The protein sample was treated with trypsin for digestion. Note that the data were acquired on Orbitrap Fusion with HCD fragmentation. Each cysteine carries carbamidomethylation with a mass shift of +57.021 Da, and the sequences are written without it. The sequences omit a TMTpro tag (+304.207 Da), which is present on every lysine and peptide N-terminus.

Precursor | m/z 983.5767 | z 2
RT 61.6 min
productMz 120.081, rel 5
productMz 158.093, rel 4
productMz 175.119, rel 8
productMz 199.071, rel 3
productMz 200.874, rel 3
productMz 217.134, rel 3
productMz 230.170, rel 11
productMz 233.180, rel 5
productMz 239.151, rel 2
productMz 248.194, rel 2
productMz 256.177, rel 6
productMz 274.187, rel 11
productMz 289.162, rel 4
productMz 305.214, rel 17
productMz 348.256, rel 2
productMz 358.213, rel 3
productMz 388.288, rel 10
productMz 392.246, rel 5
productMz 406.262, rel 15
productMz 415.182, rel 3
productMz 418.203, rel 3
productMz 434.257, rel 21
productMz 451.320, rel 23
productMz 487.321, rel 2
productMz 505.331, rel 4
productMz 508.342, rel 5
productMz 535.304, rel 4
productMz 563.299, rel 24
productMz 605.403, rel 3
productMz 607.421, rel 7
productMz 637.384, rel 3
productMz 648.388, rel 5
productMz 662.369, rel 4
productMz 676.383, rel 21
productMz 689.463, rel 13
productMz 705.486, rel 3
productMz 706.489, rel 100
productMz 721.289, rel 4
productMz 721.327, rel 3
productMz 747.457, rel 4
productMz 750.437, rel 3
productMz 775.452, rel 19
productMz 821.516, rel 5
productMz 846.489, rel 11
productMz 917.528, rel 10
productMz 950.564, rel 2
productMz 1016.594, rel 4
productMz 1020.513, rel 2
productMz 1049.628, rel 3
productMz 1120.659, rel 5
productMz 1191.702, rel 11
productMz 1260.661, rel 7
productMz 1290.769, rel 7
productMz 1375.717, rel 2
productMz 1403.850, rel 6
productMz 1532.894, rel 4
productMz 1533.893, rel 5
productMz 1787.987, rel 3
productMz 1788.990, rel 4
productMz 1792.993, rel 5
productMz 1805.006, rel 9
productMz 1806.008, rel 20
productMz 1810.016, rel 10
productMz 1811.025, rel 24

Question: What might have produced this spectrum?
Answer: {"EELVAAVEDVRK": "near certain"}

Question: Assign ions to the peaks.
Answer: 451.32 y1+ | 607.42 y2+ | 706.49 y3+ | 821.52 y4+ | 950.56 y5+ | 1049.63 y6+ | 1120.66 y7+ | 1191.70 y8+ | 1290.77 y9+ | 1403.85 y10+ | 1532.89 y11+ | 434.26 b1+ | 563.30 b2+ | 676.38 b3+ | 775.45 b4+ | 846.49 b5+ | 917.53 b6+ | 1016.59 b7+ | 1260.66 b9+ | 689.46 y3-NH3+ | 406.26 a1+ | 535.30 a2+ | 648.39 a3+ | 747.46 a4+ | 256.18 internal VR | 415.18 internal AVED | 305.21 intact tag | 1533.89 y11+ isotope

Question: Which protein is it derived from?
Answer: Catenin alpha-2 (Ctnna2, A0ABK0LFY4), residues 100 to 111; number of other genes with the same peptide: 1.

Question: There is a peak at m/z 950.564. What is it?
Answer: The peak at m/z 950.564 belongs to y5+, i.e. the last 5 residues (EDVRK), charge 1+.

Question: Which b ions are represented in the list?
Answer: b1, b2, b3, b4, b5, b6, b7 and b9.

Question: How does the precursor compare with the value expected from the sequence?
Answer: m/z (calc) = 983.5769; error = -0.2 ppm.